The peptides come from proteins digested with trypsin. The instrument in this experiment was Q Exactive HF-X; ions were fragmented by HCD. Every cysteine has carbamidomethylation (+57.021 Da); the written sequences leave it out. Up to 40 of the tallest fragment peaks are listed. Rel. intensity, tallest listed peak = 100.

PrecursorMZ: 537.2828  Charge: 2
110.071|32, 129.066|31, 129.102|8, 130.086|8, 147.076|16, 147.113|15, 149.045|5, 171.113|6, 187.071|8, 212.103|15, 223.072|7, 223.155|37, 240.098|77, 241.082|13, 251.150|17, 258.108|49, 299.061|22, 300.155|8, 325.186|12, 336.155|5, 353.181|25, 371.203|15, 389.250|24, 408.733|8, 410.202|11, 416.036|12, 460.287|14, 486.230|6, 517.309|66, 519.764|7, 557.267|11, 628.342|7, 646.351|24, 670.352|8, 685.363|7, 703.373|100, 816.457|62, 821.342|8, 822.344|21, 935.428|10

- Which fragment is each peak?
  y1+ = 147.113, y2+ = 389.250, y3+ = 460.287, y4+ = 517.309, y5+ = 646.351, y6+ = 703.373, y7+ = 816.457, y7++ = 408.733, b2+ = 258.108, y1-H2O+ = 129.102, y1-NH3+ = 130.086, y5-H2O+ = 628.342, y6-H2O+ = 685.363, b2-H2O+ = 240.098, b2-NH3+ = 241.082, b3-H2O+ = 353.181, b4-H2O+ = 410.202, int GA = 129.066, int LG = 171.113, int GE = 187.071, int LGE = 300.155, int GAK[GG] = 371.203

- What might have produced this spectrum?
  EQLGEGAK[GG]K
Estimated confidence: 0.99

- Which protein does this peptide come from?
  Inositol-3-phosphate synthase (A0A0F7ST93), residues 418 to 426.

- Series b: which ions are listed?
  b2.